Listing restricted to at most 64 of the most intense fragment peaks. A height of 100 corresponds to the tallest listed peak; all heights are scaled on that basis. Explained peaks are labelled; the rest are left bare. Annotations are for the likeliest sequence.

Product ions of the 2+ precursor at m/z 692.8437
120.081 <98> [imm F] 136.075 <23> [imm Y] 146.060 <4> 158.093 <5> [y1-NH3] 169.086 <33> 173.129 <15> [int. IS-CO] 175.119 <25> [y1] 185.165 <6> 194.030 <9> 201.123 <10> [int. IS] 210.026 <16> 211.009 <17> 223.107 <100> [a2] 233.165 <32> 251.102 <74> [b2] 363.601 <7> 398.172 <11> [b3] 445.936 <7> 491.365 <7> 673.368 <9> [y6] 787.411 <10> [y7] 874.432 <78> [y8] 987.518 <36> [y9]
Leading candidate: SYFISNAEQGLR
Confidence in the match: 50%
Next best: SYFISNAEQGIR, probability 50%

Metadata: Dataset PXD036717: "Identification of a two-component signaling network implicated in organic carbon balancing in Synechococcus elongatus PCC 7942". Taxon: Synechococcus elongatus PCC 7942 = FACHB-805. Recorded for this sample: strain: PCC 7942; material: cells; genotype: sucrose export strain (CscB-SPS); extract: streptavidin-enriched biotinylated proteins; comparison: ManS-APEX2 bait versus parent strain without fusion. The protease used was trypsin. Tandem mass spectra were obtained on Q Exactive. Peaks come from MaxQuant's processed lists, in which most multiply charged fragments are given as 1+.